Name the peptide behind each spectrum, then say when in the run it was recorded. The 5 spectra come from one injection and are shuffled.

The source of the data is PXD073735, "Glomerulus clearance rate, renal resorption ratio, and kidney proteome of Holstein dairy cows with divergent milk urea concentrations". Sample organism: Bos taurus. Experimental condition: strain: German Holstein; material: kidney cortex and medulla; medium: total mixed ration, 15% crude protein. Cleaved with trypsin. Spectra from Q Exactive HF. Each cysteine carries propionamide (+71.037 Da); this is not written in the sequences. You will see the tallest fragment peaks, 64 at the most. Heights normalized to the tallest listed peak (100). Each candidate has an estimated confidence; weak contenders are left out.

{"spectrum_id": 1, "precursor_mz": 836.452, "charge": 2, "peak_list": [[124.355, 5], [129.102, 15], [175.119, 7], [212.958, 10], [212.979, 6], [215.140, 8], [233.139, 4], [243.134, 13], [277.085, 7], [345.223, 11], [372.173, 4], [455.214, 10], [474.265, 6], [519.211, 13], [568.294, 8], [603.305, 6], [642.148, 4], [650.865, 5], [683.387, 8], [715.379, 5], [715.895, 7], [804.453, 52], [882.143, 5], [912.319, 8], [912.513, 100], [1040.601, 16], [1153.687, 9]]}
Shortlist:
#1 LEEM(ox)LKPLVEEGLR	99%
Annotated peaks: 175.119 y1, 215.140 a2, 243.134 b2, 277.085 int(EM(ox)), 345.223 y3, 372.173 b3, 455.214 b4-CH4SO, 474.265 y4, 519.211 b4, 568.294 b5-CH4SO, 603.305 y5, 650.865 y11++, 683.387 y12-CH4SO++, 715.379 y12++, 804.453 prec-CH4SO++, 912.513 y8, 1040.601 y9, 1153.687 y10
Eluted at 54.2 min

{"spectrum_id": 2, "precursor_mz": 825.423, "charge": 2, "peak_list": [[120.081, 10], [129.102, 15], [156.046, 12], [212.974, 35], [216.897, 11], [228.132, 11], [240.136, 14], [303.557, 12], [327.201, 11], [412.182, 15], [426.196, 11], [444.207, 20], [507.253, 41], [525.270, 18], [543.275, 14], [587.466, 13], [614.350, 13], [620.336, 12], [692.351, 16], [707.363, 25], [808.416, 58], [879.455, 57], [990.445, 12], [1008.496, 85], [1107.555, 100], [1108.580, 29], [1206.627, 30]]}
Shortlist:
#1 GGLSEVVEATSLSSGTR	99%
Annotated peaks: 228.132 b3, 426.196 b5-H2O, 444.207 b5, 507.253 y5, 525.270 b6-H2O, 543.275 b6, 620.336 y6, 707.363 y7, 808.416 y8, 879.455 y9, 1008.496 y10, 1107.555 y11, 1206.627 y12
Eluted at 57.4 min

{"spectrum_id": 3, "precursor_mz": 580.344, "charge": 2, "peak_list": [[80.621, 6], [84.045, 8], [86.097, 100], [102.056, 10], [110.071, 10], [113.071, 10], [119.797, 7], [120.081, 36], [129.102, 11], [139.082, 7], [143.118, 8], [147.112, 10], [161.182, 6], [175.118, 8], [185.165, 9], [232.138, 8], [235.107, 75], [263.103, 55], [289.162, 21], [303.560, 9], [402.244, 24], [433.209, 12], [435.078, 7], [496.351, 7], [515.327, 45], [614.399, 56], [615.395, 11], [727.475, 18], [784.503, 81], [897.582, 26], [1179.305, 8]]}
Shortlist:
#1 DFLGLVLLGGR	99%
Annotated peaks: 86.097 immonium L/I, 120.081 immonium F, 175.118 y1, 232.138 y2, 235.107 a2, 263.103 b2, 289.162 y3, 402.244 y4, 433.209 b4, 515.327 y5, 614.399 y6, 727.475 y7, 784.503 y8, 897.582 y9
Eluted at 84.2 min

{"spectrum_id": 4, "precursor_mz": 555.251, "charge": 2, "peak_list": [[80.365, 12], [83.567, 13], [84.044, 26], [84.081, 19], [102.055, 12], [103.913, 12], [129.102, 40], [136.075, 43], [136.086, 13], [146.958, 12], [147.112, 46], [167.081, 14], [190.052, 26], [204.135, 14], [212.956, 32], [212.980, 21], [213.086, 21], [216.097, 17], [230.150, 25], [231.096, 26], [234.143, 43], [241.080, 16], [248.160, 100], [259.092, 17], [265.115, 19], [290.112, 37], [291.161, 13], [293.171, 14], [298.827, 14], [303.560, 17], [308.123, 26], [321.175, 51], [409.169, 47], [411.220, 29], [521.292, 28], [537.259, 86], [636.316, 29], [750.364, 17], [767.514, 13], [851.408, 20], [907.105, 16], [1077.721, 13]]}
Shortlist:
#1 EETNDSISSK	99%
Annotated peaks: 84.044 immonium E-H2O, 84.081 immonium K-NH3, 102.055 a1, 129.102 y1-H2O, 147.112 y1, 231.096 a2, 234.143 y2, 241.080 b2-H2O, 259.092 b2, 321.175 y3, 521.292 y5, 636.316 y6, 750.364 y7, 851.408 y8
Eluted at 10.9 min

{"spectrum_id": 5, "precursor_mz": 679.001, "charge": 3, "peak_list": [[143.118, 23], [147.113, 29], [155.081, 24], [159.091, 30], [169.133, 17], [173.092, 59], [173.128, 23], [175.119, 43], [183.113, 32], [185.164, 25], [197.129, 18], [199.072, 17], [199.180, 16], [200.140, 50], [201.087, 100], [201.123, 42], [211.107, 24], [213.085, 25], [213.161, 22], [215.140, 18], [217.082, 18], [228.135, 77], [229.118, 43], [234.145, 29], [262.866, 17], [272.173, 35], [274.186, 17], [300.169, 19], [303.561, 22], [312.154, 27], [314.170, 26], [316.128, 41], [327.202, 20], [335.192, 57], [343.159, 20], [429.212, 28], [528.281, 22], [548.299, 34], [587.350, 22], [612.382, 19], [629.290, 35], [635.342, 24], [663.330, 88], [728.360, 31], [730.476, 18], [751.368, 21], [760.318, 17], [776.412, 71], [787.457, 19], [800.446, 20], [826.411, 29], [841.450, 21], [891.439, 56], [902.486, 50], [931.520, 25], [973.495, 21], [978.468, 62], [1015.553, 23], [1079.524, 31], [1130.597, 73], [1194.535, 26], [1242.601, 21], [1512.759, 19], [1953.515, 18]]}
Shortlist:
#1 AELWEVLDTSDLDNVTSK	99%
Annotated peaks: 147.113 y1, 159.091 immonium W, 173.092 a2, 201.087 b2, 234.145 y2, 314.170 b3, 335.192 y3, 343.159 int(LDN), 429.212 int(ELW), 528.281 int(LWEV), 548.299 y5, 629.290 b5, 663.330 y6, 728.360 b6, 776.412 y7, 841.450 b7, 891.439 y8, 978.468 y9, 1079.524 y10, 1194.535 y11
Eluted at 80.7 min